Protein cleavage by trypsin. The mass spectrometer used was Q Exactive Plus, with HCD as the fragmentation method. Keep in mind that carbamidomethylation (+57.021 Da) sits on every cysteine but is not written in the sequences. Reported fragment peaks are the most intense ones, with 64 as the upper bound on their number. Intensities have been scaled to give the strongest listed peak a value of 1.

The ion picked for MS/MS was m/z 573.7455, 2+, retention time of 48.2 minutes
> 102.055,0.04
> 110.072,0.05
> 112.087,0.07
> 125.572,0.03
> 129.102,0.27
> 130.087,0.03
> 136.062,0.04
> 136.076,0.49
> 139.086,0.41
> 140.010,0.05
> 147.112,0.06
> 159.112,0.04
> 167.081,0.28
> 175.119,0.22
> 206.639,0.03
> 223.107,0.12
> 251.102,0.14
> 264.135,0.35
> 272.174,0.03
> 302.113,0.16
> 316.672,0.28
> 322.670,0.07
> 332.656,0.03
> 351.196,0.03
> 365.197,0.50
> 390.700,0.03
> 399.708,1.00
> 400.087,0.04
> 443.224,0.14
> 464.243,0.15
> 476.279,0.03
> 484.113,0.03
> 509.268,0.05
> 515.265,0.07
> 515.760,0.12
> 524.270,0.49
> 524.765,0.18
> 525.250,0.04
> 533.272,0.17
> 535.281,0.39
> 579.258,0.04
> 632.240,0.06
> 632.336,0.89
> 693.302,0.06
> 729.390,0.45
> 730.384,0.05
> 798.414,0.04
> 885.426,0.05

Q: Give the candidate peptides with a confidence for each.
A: YSS[Phospho]PPASTTR - near certain, 99%

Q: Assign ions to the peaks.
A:
imm(R-NH3): 112.087
imm(Y): 136.076
y1: 175.119
a2: 223.107
b2: 251.102
y6^2: 316.672
y7^2: 365.197
y8-H3PO4^2: 399.708
b3-H2O: 400.087
y9-H3PO4^2: 443.224
y4: 464.243
y5: 535.281
y6: 632.336
y7: 729.390
y8-H3PO4: 798.414